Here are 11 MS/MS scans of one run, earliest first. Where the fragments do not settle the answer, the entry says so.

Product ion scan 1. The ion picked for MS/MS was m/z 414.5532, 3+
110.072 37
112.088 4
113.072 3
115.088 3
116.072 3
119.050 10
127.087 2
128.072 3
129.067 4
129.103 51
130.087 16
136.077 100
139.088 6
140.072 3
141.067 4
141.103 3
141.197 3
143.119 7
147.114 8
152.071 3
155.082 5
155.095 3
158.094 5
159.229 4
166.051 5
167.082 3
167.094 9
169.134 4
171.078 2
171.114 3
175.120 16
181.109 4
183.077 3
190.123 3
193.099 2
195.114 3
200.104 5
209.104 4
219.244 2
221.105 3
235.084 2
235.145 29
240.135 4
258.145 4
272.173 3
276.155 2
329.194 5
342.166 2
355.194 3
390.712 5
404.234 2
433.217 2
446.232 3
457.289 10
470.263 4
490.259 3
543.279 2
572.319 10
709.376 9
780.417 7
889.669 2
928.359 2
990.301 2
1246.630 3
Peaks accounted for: 175.120 [y1] | 272.173 [y2] | 457.289 [y3] | 572.319 [y4] | 709.376 [y5] | 355.194 [y5²⁺] | 780.417 [y6] | 390.712 [y6²⁺] | 490.259 [y8²⁺] | 158.094 [y1-NH3] | 446.232 [y7-NH3²⁺] | 235.145 [a2] | 143.119 [int VA-CO] | 171.114 [int VA] | 181.109 [int AH-CO] | 200.104 [int AQ] | 209.104 [int AH] | 110.072 [imm(H)] | 112.088 [imm(R-NH3)] | 136.077 [imm(Y)]
Likeliest peptide: YVAQAHDK[Carbamidomethyl]PR (prob. 60%); or YVAQAHD[Carbamidomethyl]KPR (prob. 10%)
The doubt is over which residue is modified.

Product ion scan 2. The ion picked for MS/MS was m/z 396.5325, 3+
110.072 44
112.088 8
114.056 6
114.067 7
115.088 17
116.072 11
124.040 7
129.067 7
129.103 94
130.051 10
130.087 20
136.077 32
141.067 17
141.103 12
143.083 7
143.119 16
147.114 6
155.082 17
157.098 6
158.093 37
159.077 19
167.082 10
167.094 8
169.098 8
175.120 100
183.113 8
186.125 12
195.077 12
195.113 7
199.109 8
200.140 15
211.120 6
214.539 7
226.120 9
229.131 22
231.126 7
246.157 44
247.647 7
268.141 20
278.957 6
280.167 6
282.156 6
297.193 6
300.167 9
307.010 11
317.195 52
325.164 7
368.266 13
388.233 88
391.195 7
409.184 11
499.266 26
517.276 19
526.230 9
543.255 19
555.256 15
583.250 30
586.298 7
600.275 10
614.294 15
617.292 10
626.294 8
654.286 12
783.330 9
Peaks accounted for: 175.120 [y1] | 246.157 [y2] | 317.195 [y3] | 388.233 [y4] | 517.276 [y5] | 600.275 [b4] | 158.093 [y1-NH3] | 229.131 [y2-NH3] | 300.167 [y3-NH3] | 499.266 [y5-H2O] | 268.141 [b2-NH3] | 583.250 [b4-NH3] | 654.286 [b5-NH3] | 783.330 [b6-NH3] | 115.088 [int AA-CO] | 143.083 [int AA] | 543.255 [int REE[Carbamidomethyl]A] | 112.088 [imm(R-NH3)]
Likeliest peptide: QREE[Carbamidomethyl]AEAAAR (prob. 35%); or QRE[Carbamidomethyl]EAEAAAR (prob. 35%)
The doubt is over which residue is modified.

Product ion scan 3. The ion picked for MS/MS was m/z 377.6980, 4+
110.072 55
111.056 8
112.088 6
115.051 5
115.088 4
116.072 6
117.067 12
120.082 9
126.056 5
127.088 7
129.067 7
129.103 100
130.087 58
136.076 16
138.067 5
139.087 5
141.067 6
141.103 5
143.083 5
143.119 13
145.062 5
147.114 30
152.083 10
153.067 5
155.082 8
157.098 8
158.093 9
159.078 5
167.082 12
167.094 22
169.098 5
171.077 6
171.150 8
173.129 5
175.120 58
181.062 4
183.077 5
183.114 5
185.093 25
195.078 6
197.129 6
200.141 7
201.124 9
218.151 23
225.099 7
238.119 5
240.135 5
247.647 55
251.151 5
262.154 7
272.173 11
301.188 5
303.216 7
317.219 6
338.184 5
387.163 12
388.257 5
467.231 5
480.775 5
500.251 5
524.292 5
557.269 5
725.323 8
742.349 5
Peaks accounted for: 147.114 [y1] | 218.151 [y2] | 317.219 [y3] | 388.257 [y4] | 480.775 [y8²⁺] | 524.292 [y9²⁺] | 145.062 [b2] | 129.103 [y1-H2O] | 130.087 [y1-NH3] | 200.141 [y2-H2O] | 201.124 [y2-NH3] | 117.067 [a2] | 338.184 [int SHL] | 110.072 [imm(H)]
Likeliest peptide: GSNTTSHLH[Carbamidomethyl]QAVAK (prob. 35%); or GSNTTSH[Carbamidomethyl]LHQAVAK (prob. 35%)
The doubt is over which residue is modified.

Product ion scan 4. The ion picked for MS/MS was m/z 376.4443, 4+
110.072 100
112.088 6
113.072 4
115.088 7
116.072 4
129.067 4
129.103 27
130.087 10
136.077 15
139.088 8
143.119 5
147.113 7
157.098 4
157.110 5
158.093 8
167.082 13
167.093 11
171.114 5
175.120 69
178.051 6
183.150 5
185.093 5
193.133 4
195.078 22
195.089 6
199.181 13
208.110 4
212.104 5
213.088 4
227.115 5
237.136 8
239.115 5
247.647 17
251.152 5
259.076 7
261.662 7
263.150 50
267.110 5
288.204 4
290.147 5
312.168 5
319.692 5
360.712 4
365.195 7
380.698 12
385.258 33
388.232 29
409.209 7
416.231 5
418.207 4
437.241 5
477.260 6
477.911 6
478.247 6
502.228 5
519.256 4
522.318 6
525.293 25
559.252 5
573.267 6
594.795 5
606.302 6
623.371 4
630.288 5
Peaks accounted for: 175.120 [y1] | 247.647 [y3²⁺] | 312.168 [y4²⁺] | 380.698 [y5²⁺] | 437.241 [y6²⁺] | 594.795 [y8²⁺] | 477.911 [y10³⁺] | 158.093 [b3²⁺] | 630.288 [b5] | 157.110 [y1-H2O] | 477.260 [y3-NH3] | 606.302 [y4-NH3] | 559.252 [int SRE[Carbamidomethyl]E] | 110.072 [imm(H)] | 112.088 [imm(R-NH3)] | 136.077 [imm(Y)] | 478.247 [y10³⁺ isotope]
Likeliest peptide: ASRE[Carbamidomethyl]EIHEYRR (prob. 35%); or ASREE[Carbamidomethyl]IHEYRR (prob. 30%); or [Carbamidomethyl]-ASREEIHEYRR (prob. 5%)
The doubt is over which residue is modified.

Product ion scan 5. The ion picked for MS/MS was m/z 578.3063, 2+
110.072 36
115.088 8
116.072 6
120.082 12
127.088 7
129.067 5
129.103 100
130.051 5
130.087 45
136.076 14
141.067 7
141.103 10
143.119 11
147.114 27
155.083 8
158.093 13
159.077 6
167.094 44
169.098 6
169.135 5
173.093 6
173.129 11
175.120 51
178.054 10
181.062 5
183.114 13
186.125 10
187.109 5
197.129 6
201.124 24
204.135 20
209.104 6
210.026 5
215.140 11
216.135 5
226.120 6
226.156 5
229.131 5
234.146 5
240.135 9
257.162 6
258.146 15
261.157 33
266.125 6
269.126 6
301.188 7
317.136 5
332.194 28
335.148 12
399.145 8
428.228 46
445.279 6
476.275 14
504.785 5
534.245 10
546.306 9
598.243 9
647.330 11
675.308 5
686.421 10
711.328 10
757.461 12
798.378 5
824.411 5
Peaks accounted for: 147.114 [y1] | 204.135 [y2] | 261.157 [y3] | 332.194 [y4] | 445.279 [y5] | 686.421 [y8] | 757.461 [y9] | 476.275 [y10²⁺] | 504.785 [y11²⁺] | 399.145 [b3] | 598.243 [b6] | 711.328 [b7] | 824.411 [b8] | 129.103 [y1-H2O] | 130.087 [y1-NH3] | 186.125 [y2-H2O] | 187.109 [y2-NH3] | 141.067 [b2-CH4SO] | 335.148 [b3-CH4SO] | 534.245 [b6-CH4SO] | 647.330 [b7-CH4SO] | 546.306 [precursor-CH4SO²⁺] | 110.072 [imm(H)]
Likeliest peptide: M[Oxidation]GH[Carbamidomethyl]AGAIIAGGK (prob. 70%)

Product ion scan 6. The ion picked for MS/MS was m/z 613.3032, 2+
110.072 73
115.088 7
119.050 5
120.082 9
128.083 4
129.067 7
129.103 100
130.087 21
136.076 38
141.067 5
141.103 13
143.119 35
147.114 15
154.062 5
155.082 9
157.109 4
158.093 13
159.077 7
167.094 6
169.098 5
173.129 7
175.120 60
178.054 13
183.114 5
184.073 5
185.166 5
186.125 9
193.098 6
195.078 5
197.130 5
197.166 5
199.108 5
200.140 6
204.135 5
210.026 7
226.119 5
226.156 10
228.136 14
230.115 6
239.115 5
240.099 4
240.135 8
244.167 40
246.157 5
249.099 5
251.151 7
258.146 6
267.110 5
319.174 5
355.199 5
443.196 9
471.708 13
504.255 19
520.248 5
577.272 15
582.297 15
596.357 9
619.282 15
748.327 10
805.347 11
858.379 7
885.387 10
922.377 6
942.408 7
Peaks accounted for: 175.120 [y1] | 504.255 [y4] | 619.282 [y5] | 748.327 [y6] | 885.387 [y7] | 443.196 [y7²⁺] | 228.136 [b2] | 157.109 [y1-H2O] | 158.093 [y1-NH3] | 143.119 [a1] | 200.140 [a2] | 110.072 [imm(H)]
Likeliest peptide: [Carbamidomethyl]-LGIHEDSQNR (prob. 50%); or LGIH[Carbamidomethyl]EDSQNR (prob. 15%); or LGIHE[Carbamidomethyl]DSQNR (prob. 5%)
The doubt is over which residue is modified.

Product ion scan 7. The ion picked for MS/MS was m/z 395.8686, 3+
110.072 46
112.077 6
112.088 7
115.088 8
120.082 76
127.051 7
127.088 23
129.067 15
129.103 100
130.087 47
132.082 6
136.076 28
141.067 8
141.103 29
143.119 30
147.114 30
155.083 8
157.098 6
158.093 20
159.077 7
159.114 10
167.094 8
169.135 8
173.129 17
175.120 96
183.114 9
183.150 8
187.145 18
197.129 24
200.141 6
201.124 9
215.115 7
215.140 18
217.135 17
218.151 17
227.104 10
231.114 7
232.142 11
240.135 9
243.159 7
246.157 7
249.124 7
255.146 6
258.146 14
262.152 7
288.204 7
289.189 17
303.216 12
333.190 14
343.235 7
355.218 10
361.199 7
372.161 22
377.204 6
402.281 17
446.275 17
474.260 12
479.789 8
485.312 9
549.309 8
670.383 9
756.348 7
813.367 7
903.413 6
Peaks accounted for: 175.120 [y1] | 361.199 [y2] | 813.367 [y5] | 158.093 [y1-NH3] | 355.218 [b3-H2O] | 110.072 [imm(H)] | 112.088 [imm(R-NH3)] | 120.082 [imm(F)]
Likeliest peptide: KPFEE[Carbamidomethyl]HWR (prob. 10%); or KPFE[Carbamidomethyl]EHWR (prob. 10%); or KPFEEH[Carbamidomethyl]WR (prob. 10%)
The doubt is over which residue is modified.

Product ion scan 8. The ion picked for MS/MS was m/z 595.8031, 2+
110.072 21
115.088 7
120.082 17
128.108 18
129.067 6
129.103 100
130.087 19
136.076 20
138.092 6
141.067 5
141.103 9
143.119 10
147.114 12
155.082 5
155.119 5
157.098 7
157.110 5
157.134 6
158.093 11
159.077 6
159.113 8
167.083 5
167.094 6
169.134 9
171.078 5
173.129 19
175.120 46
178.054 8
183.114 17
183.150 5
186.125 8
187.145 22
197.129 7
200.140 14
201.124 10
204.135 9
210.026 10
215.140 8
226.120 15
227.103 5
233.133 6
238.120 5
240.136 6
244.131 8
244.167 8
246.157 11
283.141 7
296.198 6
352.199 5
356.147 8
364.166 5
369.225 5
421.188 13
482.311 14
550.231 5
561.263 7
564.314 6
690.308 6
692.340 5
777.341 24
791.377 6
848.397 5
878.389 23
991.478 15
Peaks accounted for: nothing assigned
Likeliest peptide: no reliable match

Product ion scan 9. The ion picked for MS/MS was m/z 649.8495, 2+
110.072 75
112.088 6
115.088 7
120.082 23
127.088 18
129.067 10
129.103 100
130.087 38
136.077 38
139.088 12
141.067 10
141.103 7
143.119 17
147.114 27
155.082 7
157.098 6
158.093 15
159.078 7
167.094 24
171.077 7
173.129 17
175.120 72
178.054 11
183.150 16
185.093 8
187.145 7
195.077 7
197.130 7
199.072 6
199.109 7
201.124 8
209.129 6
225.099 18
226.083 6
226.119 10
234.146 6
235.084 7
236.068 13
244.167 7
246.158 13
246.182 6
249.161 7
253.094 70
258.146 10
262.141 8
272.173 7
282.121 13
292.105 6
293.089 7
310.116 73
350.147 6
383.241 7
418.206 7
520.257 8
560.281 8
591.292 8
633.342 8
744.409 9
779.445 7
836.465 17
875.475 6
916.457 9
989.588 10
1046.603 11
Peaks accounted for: 147.114 [y1] | 246.182 [y2] | 383.241 [y3] | 836.465 [y7] | 1046.603 [y9] | 253.094 [b2] | 350.147 [b3] | 560.281 [b5] | 916.457 [b8] | 129.103 [y1-H2O] | 130.087 [y1-NH3] | 235.084 [b2-H2O] | 225.099 [a2] | 591.292 [int PE[Carbamidomethyl]VAH] | 110.072 [imm(H)]
Likeliest peptide: DHPLPE[Carbamidomethyl]VAHVK (prob. 65%)

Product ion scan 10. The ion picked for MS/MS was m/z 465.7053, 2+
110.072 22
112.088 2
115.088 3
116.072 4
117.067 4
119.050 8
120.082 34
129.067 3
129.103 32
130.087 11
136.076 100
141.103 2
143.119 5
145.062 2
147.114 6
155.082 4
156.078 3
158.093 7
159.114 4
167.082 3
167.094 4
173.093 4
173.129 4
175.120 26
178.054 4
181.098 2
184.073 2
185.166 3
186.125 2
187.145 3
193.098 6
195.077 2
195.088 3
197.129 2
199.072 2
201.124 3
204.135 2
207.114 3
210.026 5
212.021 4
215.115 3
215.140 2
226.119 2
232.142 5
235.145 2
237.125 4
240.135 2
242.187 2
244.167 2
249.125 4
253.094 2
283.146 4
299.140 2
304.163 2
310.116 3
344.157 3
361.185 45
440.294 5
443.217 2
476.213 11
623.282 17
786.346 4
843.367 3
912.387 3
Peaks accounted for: 175.120 [y1] | 361.185 [y2] | 476.213 [y3] | 623.282 [y4] | 786.346 [y5] | 843.367 [y6] | 145.062 [b2] | 158.093 [y1-NH3] | 344.157 [y2-NH3] | 117.067 [a2] | 112.088 [imm(R-NH3)] | 120.082 [imm(F)] | 136.076 [imm(Y)]
Likeliest peptide: SGYFDE[Carbamidomethyl]R (prob. 75%)

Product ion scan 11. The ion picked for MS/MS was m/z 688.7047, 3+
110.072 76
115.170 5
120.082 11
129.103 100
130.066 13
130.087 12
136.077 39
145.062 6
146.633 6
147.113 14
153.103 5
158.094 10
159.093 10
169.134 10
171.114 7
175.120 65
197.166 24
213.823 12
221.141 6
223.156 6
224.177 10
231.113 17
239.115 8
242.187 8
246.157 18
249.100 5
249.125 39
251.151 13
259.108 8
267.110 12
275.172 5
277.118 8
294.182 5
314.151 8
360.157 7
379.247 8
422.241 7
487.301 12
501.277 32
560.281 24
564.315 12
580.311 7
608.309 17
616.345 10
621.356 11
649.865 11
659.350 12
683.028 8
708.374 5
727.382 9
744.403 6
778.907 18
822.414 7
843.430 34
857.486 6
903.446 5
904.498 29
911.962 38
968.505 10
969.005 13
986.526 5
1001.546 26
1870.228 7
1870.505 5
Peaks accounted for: 175.120 [y1] | 246.157 [y2] | 487.301 [y4] | 616.345 [y5] | 744.403 [y6] | 857.486 [y7] | 986.526 [y8] | 621.356 [y10²⁺] | 778.907 [y12²⁺] | 843.430 [y13²⁺] | 911.962 [y14²⁺] | 608.309 [y14³⁺] | 968.505 [y15²⁺] | 242.187 [b2] | 379.247 [b3] | 158.094 [y1-NH3] | 727.382 [y6-NH3] | 903.446 [y14-NH3²⁺] | 224.177 [b2-H2O] | 683.028 [precursor-NH3³⁺] | 110.072 [imm(H)] | 969.005 [y15²⁺ isotope]
Likeliest peptide: KIHEEE[Carbamidomethyl]VRELQEQLAR (prob. 35%); or KIHEE[Carbamidomethyl]EVRELQEQLAR (prob. 35%); or KIHEEEVRE[Carbamidomethyl]LQEQLAR (prob. 5%)
The doubt is over which residue is modified.

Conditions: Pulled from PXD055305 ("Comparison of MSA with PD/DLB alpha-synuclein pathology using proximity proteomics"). Organism of origin: Homo sapiens. The sample: material: post-mortem brain sections (striatum and midbrain, pooled); extract: streptavidin bead capture of BAR-biotinylated proteins. Cleaved with trypsin. Recorded with HCD fragmentation (instrument: Orbitrap Fusion).